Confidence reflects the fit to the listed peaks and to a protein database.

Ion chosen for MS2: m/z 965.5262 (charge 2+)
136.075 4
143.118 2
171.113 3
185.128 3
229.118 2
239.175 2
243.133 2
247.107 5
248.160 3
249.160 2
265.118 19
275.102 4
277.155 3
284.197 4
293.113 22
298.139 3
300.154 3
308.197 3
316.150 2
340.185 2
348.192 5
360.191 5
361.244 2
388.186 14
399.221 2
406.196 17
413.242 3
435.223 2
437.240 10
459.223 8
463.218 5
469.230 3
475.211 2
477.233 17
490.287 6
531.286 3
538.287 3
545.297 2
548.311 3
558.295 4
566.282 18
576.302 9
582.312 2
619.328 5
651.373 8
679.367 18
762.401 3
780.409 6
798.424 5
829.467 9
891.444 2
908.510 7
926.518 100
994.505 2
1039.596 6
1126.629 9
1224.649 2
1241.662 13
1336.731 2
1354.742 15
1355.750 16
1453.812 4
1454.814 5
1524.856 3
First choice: EYIAVLDSLPPLEEITK [very strong, 99%]
Modifications: none | Chemical formula: C89H144N18O29 | Calculated monoisotopic mass: 1929.0347 Da | Precursor mass error: +1.7 ppm | Share of listed intensity explained: 87% | From protein: ATPeF0D (MEDL_6716, A0A8S3Q7P2) | Position in protein: 119-135 | Observed mass: 1929.038 Da | Residues the ladder does not order: E1-Y2, P11-L12, T16-K17
Peak annotations: {"248.160": "y2", "361.244": "y3", "490.287": "y4", "619.328": "y5", "829.467": "y7", "926.518": "y8", "1039.596": "y9", "1126.629": "y10", "1241.662": "y11", "1354.742": "y12", "1453.812": "y13", "1524.856": "y14", "293.113": "b2", "406.196": "b3", "477.233": "b4", "576.302": "b5", "891.444": "b8", "908.510": "y8-H2O", "1336.731": "y12-H2O", "275.102": "b2-H2O", "388.186": "b3-H2O", "459.223": "b4-H2O", "558.295": "b5-H2O", "265.118": "a2", "548.311": "a5", "143.118": "internal AV-CO", "171.113": "internal AV", "185.128": "internal IA", "229.118": "internal LD", "243.133": "internal LE", "249.160": "internal YI-CO", "277.155": "internal YI", "284.197": "internal IAV", "298.139": "internal LDS-H2O", "308.197": "internal LPP", "316.150": "internal LDS", "340.185": "internal PLE", "348.192": "internal YIA", "399.221": "internal AVLD", "437.240": "internal PPLE", "469.230": "internal PLEE", "566.282": "internal PPLEE", "582.312": "internal PLEEI", "679.367": "internal PPLEEI", "136.075": "Imm-Y", "1355.750": "y12 13C", "1454.814": "y13 13C"}

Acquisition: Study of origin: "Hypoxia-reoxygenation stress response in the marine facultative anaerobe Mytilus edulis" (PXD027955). The sample analysed here came from Mytilus edulis. Recorded for this sample: material: digestive gland mitochondria; extract: phosphoprotein enrichment; treatment: normoxic control. The digest was prepared with trypsin. Recorded on Q Exactive.